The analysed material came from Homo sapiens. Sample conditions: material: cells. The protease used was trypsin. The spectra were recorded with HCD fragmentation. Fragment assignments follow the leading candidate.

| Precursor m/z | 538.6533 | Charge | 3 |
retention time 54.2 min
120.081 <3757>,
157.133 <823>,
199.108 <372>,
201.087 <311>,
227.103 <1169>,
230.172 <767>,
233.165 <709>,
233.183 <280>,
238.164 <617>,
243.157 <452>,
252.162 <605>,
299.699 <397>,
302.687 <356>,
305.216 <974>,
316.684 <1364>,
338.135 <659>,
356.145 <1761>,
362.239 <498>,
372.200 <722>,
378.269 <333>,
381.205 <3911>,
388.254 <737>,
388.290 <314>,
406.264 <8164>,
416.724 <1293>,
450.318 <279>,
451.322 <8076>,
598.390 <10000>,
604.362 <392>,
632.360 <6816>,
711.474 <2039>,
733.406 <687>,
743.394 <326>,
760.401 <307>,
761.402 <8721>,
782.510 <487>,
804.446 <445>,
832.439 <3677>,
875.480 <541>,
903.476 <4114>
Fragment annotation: [(598.390, "y2"), (761.402, "b4"), (406.264, "b1"), (451.322, "y1"), (632.360, "b3"), (903.476, "b6"), (120.081, "F immonium"), (832.439, "b5"), (711.474, "y3"), (356.145, "int PEE"), (227.103, "int PE"), (305.216, "intact tag"), (733.406, "a4"), (338.135, "int PEE-18"), (875.480, "a6"), (782.510, "y4"), (804.446, "a5"), (299.699, "y2(2+)"), (604.362, "a3"), (199.108, "int PE-28"), (378.269, "a1"), (743.394, "b4-18"), (201.087, "int EA")]
Top candidate: (tmtpro)-TPEEAALFK(tmtpro)
Est. probability: 0.99
Modified residues: a TMTpro tag on the N-terminus and a TMTpro tag on K9
Calculated mass: 1612.9322 Da
Backbone bonds with an ion: 7 of 8
Protein: E3 SUMO-protein ligase RanBP2 (RANBP2, P49792)
Organism: Homo sapiens
Stretches of unproven order: P2-E3